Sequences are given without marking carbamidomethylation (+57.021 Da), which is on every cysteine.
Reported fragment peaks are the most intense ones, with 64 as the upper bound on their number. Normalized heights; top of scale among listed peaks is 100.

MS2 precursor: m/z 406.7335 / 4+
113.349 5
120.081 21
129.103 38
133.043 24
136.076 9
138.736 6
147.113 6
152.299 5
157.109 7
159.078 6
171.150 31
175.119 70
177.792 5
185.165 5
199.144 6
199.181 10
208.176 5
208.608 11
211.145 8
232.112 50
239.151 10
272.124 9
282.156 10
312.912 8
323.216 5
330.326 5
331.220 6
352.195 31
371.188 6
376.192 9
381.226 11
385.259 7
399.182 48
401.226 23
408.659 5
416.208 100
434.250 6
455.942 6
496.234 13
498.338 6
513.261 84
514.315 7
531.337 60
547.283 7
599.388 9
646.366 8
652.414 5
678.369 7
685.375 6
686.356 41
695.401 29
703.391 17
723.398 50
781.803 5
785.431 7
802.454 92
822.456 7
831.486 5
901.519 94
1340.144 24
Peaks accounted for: 175.119 (y1 +R), 331.220 (y2 +R), 531.337 (y4 +IS), 646.366 (y5 +D), 703.391 (y6 +G), 352.195 (y6++), 802.454 (y7 +V), 901.519 (y8 +V), 416.208 (b3 +CVR), 208.608 (b3++), 513.261 (b4 +P), 723.398 (b6 +PI), 157.109 (y1-H2O), 401.226 (y3-NH3), 514.315 (y4-NH3), 685.375 (y6-H2O), 686.356 (y6-NH3), 785.431 (y7-NH3), 399.182 (b3-NH3), 496.234 (b4-NH3), 133.043 (a1), 232.112 (a2), 695.401 (a6), 171.150 (internal-VV-CO), 199.144 (internal-VV), 211.145 (internal-PI), 272.124 (internal-VGD)
Best candidate: CVRPPIVVGDISRR
Confidence: 0.99
Elemental formula: C69H122N24O19S; Theoretical neutral mass: 1622.9039 Da; Mass error: +0.6 ppm; Explained intensity: 77%; Cleavages seen: 9 of 13; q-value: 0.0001; From protein: 5-methyltetrahydropteroyltriglutamate--homocysteine S-methyltransferase (BJF96_g7492, A0A2J8FR33); Position in protein: 524-537; Species: Verticillium dahliae; Precursor neutral mass: 1622.905 Da; Residues whose order the peaks leave open: C1-R3, P5-I6, I11-S12

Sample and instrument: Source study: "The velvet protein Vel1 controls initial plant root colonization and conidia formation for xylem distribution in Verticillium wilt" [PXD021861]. The biological material was derived from Verticillium dahliae JR2. Recorded for this sample: strain: JR2; material: mycelium; medium: potato dextrose medium; time: 72 h growth; extract: GFP-Trap affinity pull-down. Digestion was done with trypsin. MS instrument: Q Exactive HF. These are deconvoluted peaks, so an ion of higher charge, the precursor included, can appear at its 1+ m/z.